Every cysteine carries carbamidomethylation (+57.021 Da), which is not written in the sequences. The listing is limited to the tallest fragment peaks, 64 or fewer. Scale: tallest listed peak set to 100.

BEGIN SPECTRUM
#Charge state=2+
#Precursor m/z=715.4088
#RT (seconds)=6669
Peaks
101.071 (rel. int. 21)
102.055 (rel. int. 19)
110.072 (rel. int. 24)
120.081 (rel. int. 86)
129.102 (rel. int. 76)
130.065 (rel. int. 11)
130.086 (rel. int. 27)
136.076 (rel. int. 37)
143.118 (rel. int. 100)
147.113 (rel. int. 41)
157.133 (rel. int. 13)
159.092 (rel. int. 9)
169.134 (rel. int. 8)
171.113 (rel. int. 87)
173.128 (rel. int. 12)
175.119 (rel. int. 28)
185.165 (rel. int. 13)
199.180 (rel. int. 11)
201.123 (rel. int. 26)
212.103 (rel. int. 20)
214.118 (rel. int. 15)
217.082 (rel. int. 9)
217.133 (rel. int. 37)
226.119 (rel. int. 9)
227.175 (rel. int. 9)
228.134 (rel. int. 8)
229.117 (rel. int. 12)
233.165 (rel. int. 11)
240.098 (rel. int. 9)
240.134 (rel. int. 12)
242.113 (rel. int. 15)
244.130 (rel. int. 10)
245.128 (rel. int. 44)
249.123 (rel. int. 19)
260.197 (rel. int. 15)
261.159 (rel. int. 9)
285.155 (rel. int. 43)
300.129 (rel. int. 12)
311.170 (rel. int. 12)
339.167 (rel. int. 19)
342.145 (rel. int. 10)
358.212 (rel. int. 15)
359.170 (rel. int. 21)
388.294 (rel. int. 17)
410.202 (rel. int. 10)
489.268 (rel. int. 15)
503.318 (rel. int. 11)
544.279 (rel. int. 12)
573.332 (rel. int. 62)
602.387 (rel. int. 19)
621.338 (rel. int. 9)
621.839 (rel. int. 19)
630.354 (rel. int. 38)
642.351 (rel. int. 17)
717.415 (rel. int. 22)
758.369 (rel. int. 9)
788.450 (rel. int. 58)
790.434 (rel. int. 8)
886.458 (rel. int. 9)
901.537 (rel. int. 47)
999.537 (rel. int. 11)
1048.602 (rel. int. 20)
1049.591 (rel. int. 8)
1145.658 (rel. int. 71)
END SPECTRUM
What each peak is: 147.113 y1; 260.197 y2; 388.294 y3; 503.318 y4; 602.387 y5; 717.415 y6; 788.450 y7; 901.537 y8; 1048.602 y9; 1145.658 y10; 573.332 y10^2; 630.354 y11^2; 171.113 b2; 285.155 b3; 129.102 y1-H2O; 130.086 y1-NH3; 621.839 y11-NH3^2; 143.118 a2; 212.103 int(NP); 214.118 int(VN); 217.133 int(PF-CO); 233.165 int(FL-CO); 244.130 int(DK); 245.128 int(PF); 261.159 int(FL); 311.170 int(VNP); 358.212 int(PFL); 359.170 int(NPF); 544.279 int(PFLAD); 120.081 immonium F
Proposed peptide: AVNPFLADVDKLK (99%)
Calculated monoisotopic mass: 1428.7977 Da | Error: +3.8 ppm | Neutral mass: 1428.803 Da | Order taken from the database: A1-V2

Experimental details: The sample was obtained from Homo sapiens. Sample details: strain: primary erythroid progenitor (CFU-E) cells; material: whole cell lysate; clinical group: healthy donor; treatment: unstimulated, growth factor deprived; method: label-free LC-MS/MS, Q Exactive. Proteins were subjected to digestion with trypsin. Fragmentation = HCD.